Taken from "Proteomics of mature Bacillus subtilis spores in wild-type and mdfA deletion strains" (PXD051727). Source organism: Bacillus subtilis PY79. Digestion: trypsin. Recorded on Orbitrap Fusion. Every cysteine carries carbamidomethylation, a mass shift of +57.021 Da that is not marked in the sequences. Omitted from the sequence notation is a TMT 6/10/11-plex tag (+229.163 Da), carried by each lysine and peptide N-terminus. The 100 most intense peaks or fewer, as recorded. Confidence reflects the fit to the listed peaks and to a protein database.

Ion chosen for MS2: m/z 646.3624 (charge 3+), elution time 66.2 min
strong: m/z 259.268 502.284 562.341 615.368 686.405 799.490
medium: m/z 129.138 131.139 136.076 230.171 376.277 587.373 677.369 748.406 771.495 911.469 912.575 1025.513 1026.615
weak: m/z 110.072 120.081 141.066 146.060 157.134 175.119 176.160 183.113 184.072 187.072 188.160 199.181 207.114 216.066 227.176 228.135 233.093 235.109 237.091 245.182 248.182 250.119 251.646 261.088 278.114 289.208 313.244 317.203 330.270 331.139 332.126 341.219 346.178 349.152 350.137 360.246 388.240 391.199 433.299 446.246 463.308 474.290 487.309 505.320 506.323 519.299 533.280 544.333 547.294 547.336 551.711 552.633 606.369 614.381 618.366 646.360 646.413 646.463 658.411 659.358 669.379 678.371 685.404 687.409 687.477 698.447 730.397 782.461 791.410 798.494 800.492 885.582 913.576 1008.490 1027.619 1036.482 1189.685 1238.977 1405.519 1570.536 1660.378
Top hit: SANIALINYADGEK, probability 99%
Modifications: only the fixed ones
Elemental formula: C80[13C]8H143N19[15N]2O27
Monoisotopic mass: 1936.0671 Da
Error: -0.9 ppm
Backbone bonds with an ion: 13 of 13
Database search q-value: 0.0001
Protein: Large ribosomal subunit protein uL2 (rplB, P42919)
Protein positions: 88-101
Protein's organism: Bacillus subtilis
Fragment matches:
y1: 376.277
y2: 505.320
y3: 562.341
y4: 677.369
y5: 748.406
y6: 911.469
y7: 1025.513
b1: 317.203
b2: 388.240
b3: 502.284
b4: 615.368
b5: 686.405
b6: 799.490
b7: 912.575
b8: 1026.615
b9: 1189.685
y2-H2O: 487.309
y3-H2O: 544.333
y4-H2O: 659.358
y5-H2O: 730.397
y7-NH3: 1008.490
b5-NH3: 669.379
b6-NH3: 782.461
a1: 289.208
a2: 360.246
a3: 474.290
a4: 587.373
a5: 658.411
a6: 771.495
parent^3: 646.360
internal-AD: 187.072
internal-LI-CO: 199.181
internal-YA-CO: 207.114
internal-LI: 227.176
internal-NI: 228.135
internal-YA: 235.109
internal-NY-CO: 250.119
internal-NY: 278.114
internal-LIN: 341.219
internal-NYA: 349.152
internal-YAD: 350.137
internal-INY: 391.199
Imm-Y: 136.076
tag ion: 230.171
reporter: 129.138
reporter: 131.139
y2+i: 506.323
y4+i: 678.371
b5+i: 687.409
b6+i: 800.492
b7+i: 913.576
b8+i: 1027.619